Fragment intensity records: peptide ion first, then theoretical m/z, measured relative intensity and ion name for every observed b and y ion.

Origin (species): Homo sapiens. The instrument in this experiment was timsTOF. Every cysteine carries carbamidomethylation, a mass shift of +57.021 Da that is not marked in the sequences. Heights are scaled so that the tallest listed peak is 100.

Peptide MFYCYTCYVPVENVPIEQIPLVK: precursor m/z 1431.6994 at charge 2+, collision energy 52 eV
456.318 = 99% "y4";
569.402 = 100% "y5";
602.210 = 65% "b4";
697.461 = 43% "y6";
765.273 = 92% "b5";
1036.640 = 73% "y9";
1135.708 = 56% "y10";
1189.415 = 78% "b8";
1288.484 = 53% "b9";
1574.915 = 44% "y14"

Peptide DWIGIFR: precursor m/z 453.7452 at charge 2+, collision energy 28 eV
302.114 = 27% "b2";
322.187 = 62% "y2";
435.271 = 59% "y3";
492.293 = 100% "y4";
605.377 = 93% "y5"

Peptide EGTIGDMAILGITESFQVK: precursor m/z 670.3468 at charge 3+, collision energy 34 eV
401.203 = 61% "b4";
521.308 = 78% "y4";
573.251 = 66% "b6";
608.340 = 40% "y5";
737.383 = 22% "y6";
775.329 = 33% "b8";
776.408 = 38% "y14^2+";
838.430 = 100% "y7";
888.413 = 45% "b9";
951.515 = 45% "y8";
1008.536 = 58% "y9";
1058.519 = 25% "b11";
1121.620 = 41% "y10"

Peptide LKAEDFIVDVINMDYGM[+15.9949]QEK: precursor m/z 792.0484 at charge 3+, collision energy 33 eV
276.155 = 19% "y2";
313.223 = 43% "b3";
509.204 = 35% "y8^2+";
516.274 = 27% "b9^2+";
551.249 = 23% "y4";
557.293 = 29% "b5";
565.808 = 78% "b10^2+";
566.226 = 39% "y9^2+";
608.271 = 90% "y5";
622.350 = 44% "b11^2+";
622.768 = 17% "y10^2+";
679.372 = 20% "b12^2+";
704.361 = 21% "b6";
729.816 = 58% "y12^2+";
744.892 = 32% "b13^2+";
771.334 = 27% "y6";
779.350 = 44% "y13^2+";
802.405 = 45% "b14^2+";
817.445 = 36% "b7";
883.937 = 28% "b15^2+";
886.361 = 100% "y7";
916.514 = 39% "b8";
985.966 = 23% "b17^2+";
1017.402 = 22% "y8";
1031.541 = 40% "b9";
1130.609 = 49% "b10";
1131.445 = 22% "y9";
1243.693 = 13% "b11";
1244.529 = 16% "y10";
1343.597 = 17% "y11";
1357.736 = 16% "b12"

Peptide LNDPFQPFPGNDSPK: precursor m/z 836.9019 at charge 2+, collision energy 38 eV
343.161 = 67% "b3";
446.225 = 29% "y4";
587.282 = 49% "b5";
617.289 = 92% "y6";
714.342 = 62% "y7";
715.341 = 100% "b6";
812.394 = 37% "b7";
861.410 = 39% "y8";
958.463 = 75% "y9";
959.462 = 73% "b8";
1086.521 = 19% "y10";
1227.579 = 33% "b11";
1233.590 = 27% "y11";
1429.638 = 40% "b13"